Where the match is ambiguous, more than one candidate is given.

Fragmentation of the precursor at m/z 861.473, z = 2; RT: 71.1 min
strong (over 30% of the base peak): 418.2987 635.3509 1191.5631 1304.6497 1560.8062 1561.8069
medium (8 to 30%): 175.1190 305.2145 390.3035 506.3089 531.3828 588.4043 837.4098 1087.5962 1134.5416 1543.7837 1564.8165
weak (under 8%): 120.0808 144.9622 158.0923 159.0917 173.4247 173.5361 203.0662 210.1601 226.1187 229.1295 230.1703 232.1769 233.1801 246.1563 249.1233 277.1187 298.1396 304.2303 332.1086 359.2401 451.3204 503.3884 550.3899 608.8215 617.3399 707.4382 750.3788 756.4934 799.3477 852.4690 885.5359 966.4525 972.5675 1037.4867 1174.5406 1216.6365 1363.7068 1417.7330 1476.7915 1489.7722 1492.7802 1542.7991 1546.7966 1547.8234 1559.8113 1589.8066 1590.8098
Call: [TMTpro]-ILGPAESDEFLAR - 99%
Modified residues: a TMTpro tag on the N-terminus | Molecular formula: C71[13C]7H125N17[15N]2O24 | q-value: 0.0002 | Species: Mus musculus | Measured neutral mass: 1720.931 Da
Peak assignments: 120.0808 -> immonium F | 158.0923 -> y1-NH3+ | 175.1190 -> y1+ | 203.0662 -> int SD | 226.1187 -> int GPA | 229.1295 -> y2-NH3+ | 246.1563 -> y2+ | 249.1233 -> int EF-CO | 277.1187 -> int EF | 298.1396 -> int PAE | 305.2145 -> tag ion | 332.1086 -> int ESD | 359.2401 -> y3+ | 390.3035 -> a1+ | 418.2987 -> b1+ | 503.3884 -> a2+ | 506.3089 -> y4+ | 531.3828 -> b2+ | 588.4043 -> b3+ | 617.3399 -> y5-H2O+ | 635.3509 -> y5+ | 750.3788 -> y6+ | 756.4934 -> b5+ | 837.4098 -> y7+ | 852.4690 -> prec-H2O++ | 885.5359 -> b6+ | 966.4525 -> y8+ | 972.5675 -> b7+ | 1037.4867 -> y9+ | 1087.5962 -> b8+ | 1134.5416 -> y10+ | 1174.5406 -> y11-NH3+ | 1191.5631 -> y11+ | 1216.6365 -> b9+ | 1304.6497 -> y12+ | 1363.7068 -> b10+ | 1476.7915 -> b11+ | 1547.8234 -> b12+

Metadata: The biological source of the sample is Mus musculus. Conditions of this sample: extract: streptavidin-enriched biotinylated proteins; fraction: fraction 5. The proteins were cleaved with trypsin. Precursor fragmentation: HCD.